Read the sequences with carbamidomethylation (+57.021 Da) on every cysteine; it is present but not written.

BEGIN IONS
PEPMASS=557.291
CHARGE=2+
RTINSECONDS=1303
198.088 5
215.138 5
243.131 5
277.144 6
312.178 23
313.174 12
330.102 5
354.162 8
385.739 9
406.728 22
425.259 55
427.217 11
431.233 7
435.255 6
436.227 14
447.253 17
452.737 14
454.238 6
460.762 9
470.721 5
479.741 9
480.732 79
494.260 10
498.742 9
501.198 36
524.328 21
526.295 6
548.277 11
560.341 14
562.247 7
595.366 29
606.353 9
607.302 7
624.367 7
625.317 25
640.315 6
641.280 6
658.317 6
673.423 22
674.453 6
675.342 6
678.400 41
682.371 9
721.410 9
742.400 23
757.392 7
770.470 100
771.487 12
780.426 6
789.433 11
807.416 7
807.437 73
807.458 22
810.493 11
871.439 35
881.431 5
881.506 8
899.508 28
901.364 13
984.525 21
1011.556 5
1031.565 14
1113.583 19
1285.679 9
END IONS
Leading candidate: ELEM(+15.99)AVLHR
Conf.: 99%
Not ruled out: nothing close
Formula: C47H80N14O15S; Observed mass: 1112.567 Da
Annotated peaks: 312.178 (y2 +HR) | 425.259 (y3 +L) | 524.328 (y4 +V) | 595.366 (y5 +A) | 742.400 (y6 +M(+15.99)) | 871.439 (y7 +E) | 436.227 (y7++) | 984.525 (y8 +L) | 243.131 (b2 +EL) | 678.400 (y6-CH4SO) | 427.217 (y7-H2O++) | 354.162 (b3-H2O) | 501.198 (b4-H2O) | 625.317 (b6-CH4SO) | 215.138 (a2) | 548.277 (p-H2O++) | 431.233 (internal-M(+15.99)AVL)
Probable co-eluting peptide: NTEPLIQTAK, charge 2, m/z 557.81; its peaks: 447.253 (y4) | 560.341 (y5) | 673.423 (y6) | 770.470 (y7)

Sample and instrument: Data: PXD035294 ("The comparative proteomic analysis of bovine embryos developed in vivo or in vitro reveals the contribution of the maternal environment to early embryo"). This one is from Bos taurus. Experimental condition: material: pool of 4 embryos; time: 8-12 cell stage. For digestion, trypsin was used. The data come from timsTOF.